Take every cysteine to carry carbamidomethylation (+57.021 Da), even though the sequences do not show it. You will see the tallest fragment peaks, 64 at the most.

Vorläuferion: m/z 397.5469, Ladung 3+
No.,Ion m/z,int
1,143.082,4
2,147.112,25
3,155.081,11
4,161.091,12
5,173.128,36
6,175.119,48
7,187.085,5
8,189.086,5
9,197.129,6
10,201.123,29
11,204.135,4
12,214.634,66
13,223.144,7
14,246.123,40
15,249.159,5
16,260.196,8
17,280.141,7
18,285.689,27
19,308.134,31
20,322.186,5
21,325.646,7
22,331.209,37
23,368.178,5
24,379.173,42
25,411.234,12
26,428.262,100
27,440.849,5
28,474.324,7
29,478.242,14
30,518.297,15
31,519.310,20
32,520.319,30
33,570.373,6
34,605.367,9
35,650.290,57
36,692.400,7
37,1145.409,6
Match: (+26)-SGHAVGDIPGVR (moderate, 80%); alternatively something unlisted (very low, 20%)
Neutral mass: 1189.619 Da
Labelled peaks: 428.26 y4, 214.63 y4^2, 650.29 b7, 175.12 y1, 379.17 b4, 331.21 y3, 308.13 b3, 478.24 b5, 411.23 y4-NH3, 155.08 int. PG, 280.14 a3, 325.65 b7^2, 143.08 a2

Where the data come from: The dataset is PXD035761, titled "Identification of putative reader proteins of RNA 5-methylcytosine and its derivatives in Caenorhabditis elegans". Species sampled: Caenorhabditis elegans. Sample details: material: whole worm lysate, RNA bait pulldown; time: gravid adult; medium: NGM plates with E. coli HB101. Enzyme used for proteolysis: trypsin. Acquisition instrument: Q Exactive. Fragment m/z values are singly charged equivalents where a charge could be assigned, and as recorded otherwise.